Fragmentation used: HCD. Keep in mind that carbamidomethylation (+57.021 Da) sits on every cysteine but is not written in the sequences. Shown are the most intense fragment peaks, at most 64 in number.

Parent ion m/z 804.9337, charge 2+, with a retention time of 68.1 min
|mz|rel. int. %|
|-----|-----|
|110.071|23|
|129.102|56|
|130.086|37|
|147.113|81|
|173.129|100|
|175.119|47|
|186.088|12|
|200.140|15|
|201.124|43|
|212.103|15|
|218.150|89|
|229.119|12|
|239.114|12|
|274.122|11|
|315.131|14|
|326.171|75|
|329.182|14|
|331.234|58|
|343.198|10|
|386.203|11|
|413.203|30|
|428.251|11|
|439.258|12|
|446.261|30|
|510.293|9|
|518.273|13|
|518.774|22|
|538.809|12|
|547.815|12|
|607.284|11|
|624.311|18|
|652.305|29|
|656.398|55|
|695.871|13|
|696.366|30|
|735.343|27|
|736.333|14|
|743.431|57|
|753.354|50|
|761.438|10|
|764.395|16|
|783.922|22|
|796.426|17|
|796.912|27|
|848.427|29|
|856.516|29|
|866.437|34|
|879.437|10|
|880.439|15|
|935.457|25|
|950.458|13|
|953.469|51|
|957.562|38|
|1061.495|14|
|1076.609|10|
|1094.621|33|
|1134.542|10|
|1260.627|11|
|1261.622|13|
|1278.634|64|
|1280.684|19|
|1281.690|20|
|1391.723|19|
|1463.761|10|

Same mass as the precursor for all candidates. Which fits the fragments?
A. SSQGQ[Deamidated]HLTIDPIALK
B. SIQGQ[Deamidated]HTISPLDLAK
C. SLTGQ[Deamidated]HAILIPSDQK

Answer: B (SIQGQ[Deamidated]HTISPLDLAK). Matched b and y ions by option: 5 for A, 21 for B and 2 for C.

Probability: 0.99
Labelled peaks: 173.129 a2, 218.150 y2, 147.113 y1, 326.171 internal-PLD, 1278.634 b12, 331.234 y3, 743.431 y7, 129.102 y1-H2O, 656.398 y6, 953.469 b9, 753.354 b7, 201.124 b2, 957.562 y9, 130.086 y1-NH3, 866.437 b8, 1094.621 y10, 446.261 y4, 696.366 b13++, 413.203 internal-SPLD, 856.516 y8, 848.427 b8-H2O, 652.305 b6, 735.343 b7-H2O, 935.457 b9-H2O, 110.071 imm. H, 1281.690 y12 isotope, 1280.684 y12, 1391.723 b13, 624.311 a6, 796.426 p-NH3++, 200.140 y2-H2O, 736.333 b7-NH3, 329.182 b3, 315.131 internal-QGQ[Deamidated], 695.871 y13-H2O++, 1261.622 b12-H2O isotope, 186.088 internal-QG, 538.809 y10-H2O++, 239.114 internal-HT, 229.119 internal-LD, 547.815 y10++, 439.258 internal-PLDL, 428.251 y4-H2O, 1260.627 b12-H2O, 386.203 b4, 1076.609 y10-H2O, 510.293 internal-PLDLA